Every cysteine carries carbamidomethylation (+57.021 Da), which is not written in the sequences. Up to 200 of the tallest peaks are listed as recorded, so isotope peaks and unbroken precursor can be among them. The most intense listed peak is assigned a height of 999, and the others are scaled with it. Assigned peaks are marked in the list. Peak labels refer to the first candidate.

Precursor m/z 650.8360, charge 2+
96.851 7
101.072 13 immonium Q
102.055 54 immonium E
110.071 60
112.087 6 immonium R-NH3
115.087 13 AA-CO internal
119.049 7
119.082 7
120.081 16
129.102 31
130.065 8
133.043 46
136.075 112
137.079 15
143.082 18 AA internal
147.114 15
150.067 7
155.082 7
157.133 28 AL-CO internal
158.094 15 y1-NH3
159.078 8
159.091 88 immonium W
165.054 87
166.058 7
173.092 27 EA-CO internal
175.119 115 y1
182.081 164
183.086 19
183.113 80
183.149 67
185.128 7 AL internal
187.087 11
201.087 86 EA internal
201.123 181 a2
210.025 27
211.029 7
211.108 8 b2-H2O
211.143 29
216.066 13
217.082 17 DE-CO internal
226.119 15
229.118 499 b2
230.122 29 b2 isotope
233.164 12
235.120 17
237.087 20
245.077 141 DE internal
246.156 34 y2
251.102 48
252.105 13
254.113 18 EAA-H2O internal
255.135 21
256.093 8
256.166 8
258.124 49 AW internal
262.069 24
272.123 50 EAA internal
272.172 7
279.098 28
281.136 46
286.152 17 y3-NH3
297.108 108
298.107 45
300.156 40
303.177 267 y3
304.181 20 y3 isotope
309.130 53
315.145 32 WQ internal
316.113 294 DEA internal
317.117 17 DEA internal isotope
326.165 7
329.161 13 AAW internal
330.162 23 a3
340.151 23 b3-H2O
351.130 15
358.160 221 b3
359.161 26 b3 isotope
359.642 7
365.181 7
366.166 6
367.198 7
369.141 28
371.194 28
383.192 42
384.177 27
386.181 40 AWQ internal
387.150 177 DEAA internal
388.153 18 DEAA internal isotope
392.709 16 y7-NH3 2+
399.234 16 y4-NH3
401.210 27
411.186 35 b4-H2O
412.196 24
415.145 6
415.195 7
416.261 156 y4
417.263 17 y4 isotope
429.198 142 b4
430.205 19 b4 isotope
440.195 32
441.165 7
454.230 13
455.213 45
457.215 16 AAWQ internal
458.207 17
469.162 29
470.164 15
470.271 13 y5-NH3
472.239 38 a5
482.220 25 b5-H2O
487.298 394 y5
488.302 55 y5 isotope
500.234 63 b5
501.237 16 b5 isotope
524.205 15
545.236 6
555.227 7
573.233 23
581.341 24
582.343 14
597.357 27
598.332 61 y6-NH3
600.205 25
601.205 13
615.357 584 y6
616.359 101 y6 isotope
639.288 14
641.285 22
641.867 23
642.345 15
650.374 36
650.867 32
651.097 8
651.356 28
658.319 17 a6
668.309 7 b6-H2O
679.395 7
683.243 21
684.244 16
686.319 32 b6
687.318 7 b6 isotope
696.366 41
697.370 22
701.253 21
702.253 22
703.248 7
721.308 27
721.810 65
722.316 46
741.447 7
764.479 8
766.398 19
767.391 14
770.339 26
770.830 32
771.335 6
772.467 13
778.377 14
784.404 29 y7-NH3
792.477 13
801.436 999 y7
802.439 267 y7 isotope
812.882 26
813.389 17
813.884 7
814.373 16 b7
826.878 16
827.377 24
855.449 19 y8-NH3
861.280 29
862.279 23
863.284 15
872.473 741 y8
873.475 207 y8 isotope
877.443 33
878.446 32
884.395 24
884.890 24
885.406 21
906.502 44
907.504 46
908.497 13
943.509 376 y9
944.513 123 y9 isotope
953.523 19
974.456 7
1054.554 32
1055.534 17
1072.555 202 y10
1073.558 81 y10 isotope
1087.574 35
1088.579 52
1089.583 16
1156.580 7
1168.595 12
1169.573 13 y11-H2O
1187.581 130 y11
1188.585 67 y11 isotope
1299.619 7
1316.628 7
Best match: LDEAAWQALGAR 0.99
Modified residues: none
Calculated monoisotopic mass: 1299.6571 Da
Precursor error: +0.2 ppm
Matched intensity: 71%
Bonds covered: 11 of 11
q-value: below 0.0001
Organism: Pseudomonas aeruginosa
Residues whose order the peaks leave open: none
Apparently also in the isolation window: GGGHCMTCPIVRDPIDY, 3+, precursor 649.96. Ions: 182.08 = y1, 297.11 = y2, 309.13 = b4, 469.16 = b5, 600.21 = b6, 701.25 = b7, 778.38 = y6, 861.28 = b8, 877.44 = y7, 1087.57 = y9

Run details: Species of origin: Pseudomonas aeruginosa PAO1. Sample conditions: strain: PAO1; material: cell lysate; medium: iron-starvation medium. Digestion protease: trypsin. Spectra from Q Exactive.